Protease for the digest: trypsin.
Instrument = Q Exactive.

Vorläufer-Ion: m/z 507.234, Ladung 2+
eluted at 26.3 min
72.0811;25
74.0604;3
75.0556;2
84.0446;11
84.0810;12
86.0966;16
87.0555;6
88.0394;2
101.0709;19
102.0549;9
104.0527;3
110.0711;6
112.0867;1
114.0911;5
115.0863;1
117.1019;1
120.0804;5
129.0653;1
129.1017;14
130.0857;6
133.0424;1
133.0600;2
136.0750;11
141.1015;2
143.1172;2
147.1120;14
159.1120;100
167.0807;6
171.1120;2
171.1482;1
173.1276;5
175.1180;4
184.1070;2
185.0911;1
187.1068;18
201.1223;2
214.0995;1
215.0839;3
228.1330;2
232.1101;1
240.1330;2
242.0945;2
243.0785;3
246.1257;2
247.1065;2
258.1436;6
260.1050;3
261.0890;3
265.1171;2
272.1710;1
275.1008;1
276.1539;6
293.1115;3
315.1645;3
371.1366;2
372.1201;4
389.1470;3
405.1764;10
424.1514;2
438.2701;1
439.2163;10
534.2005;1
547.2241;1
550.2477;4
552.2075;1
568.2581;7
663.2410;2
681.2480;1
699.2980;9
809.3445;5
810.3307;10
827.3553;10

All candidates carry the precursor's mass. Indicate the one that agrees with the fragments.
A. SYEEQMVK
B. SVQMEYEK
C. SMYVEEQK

Candidate B. The number of matched b and y ions is 1 for A, 8 for B and 1 for C.

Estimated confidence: near certain
Identified fragments: 147.1120 [y1] | 276.1539 [y2] | 439.2163 [y3] | 568.2581 [y4] | 699.2980 [y5] | 827.3553 [y6] | 187.1068 [b2] | 315.1645 [b3] | 129.1017 [y1-H2O] | 130.0857 [y1-NH3] | 258.1436 [y2-H2O] | 550.2477 [y4-H2O] | 809.3445 [y6-H2O] | 810.3307 [y6-NH3] | 405.1764 [y6-H2O++] | 159.1120 [a2] | 228.1330 [internal VQ] | 232.1101 [internal QM-CO] | 243.0785 [internal ME-H2O] | 260.1050 [internal QM] | 261.0890 [internal ME] | 265.1171 [internal EY-CO] | 275.1008 [internal EY-H2O] | 293.1115 [internal EY] | 371.1366 [internal QME-H2O] | 389.1470 [internal QME] | 424.1514 [internal MEY] | 552.2075 [internal QMEY] | 72.0811 [immonium V] | 84.0446 [immonium E-H2O] | 84.0810 [immonium K-NH3] | 101.0709 [immonium Q] | 102.0549 [immonium E] | 104.0527 [immonium M] | 136.0750 [immonium Y]